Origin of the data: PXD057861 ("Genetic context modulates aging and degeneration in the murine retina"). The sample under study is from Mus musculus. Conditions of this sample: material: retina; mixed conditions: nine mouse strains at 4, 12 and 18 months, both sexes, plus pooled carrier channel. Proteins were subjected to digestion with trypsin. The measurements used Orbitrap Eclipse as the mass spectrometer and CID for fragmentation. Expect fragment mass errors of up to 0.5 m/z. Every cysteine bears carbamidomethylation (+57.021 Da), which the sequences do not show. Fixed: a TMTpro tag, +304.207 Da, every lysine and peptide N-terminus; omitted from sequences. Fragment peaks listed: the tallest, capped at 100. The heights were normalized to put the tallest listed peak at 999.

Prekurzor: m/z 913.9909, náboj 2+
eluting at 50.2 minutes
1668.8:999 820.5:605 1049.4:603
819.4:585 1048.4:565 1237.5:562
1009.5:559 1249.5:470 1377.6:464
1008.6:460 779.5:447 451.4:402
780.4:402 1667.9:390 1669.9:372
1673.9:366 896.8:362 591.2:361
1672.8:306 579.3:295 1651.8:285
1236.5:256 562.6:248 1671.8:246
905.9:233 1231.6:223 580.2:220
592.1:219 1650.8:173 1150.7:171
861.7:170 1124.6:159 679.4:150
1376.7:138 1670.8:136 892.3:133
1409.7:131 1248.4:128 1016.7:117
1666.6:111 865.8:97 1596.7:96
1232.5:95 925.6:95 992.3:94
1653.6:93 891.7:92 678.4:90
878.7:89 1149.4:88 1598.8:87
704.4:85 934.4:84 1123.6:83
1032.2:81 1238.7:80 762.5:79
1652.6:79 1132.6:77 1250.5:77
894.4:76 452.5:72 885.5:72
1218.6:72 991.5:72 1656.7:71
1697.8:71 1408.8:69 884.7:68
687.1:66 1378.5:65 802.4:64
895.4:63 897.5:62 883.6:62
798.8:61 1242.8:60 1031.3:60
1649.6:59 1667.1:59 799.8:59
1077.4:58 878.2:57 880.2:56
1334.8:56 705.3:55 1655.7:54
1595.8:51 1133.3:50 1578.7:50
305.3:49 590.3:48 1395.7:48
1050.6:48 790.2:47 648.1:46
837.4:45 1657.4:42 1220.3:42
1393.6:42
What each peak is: 451.4 (y1 +K), 579.3 (y2 +Q), 678.4 (y3 +V), 779.5 (y4 +T), 894.4 (y5 +D), 1008.6 (y6 +N), 1123.6 (y7 +D), 562.6 (y7++), 1236.5 (y8 +I), 1408.8 (y10 +GD), 591.2 (b3 +NGD), 704.4 (b4 +I), 819.4 (b5 +D), 1048.4 (b7 +ND), 1149.4 (b8 +T), 1376.7 (b10 +VQ), 762.5 (y4-NH3), 991.5 (y6-NH3), 1218.6 (y8-H2O), 802.4 (b5-NH3), 1132.6 (b8-NH3), 1231.6 (b9-NH3), 452.5 (y1 M+1), 1232.5 (b9-NH3 M+1)
Sequence: NGDIDNDTVQK - 99%
Calculated mass: 1825.9667 Da
Mass error: +0.3 ppm
Cleavages seen: 9 of 10
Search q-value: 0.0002
Protein's organism: Mus musculus
Observed mass: 1825.967 Da